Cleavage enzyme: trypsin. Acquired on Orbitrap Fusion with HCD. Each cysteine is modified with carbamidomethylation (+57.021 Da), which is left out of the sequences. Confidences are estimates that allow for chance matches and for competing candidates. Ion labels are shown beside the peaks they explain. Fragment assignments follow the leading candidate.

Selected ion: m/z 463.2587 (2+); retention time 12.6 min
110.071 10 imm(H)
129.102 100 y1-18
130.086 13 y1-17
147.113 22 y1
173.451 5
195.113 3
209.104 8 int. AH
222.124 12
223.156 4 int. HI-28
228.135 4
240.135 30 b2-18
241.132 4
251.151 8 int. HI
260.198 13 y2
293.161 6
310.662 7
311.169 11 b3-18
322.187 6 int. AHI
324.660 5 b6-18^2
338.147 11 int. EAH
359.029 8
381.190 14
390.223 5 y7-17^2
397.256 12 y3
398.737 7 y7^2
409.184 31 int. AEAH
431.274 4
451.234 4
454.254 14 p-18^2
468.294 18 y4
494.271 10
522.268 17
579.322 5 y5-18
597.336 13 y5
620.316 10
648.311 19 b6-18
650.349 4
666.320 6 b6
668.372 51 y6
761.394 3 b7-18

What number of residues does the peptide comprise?
Residues: 8.

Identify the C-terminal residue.
Residue: lysine (K).

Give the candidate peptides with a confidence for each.
EKAEAHIK
Match confidence: 0.99
Runners-up: -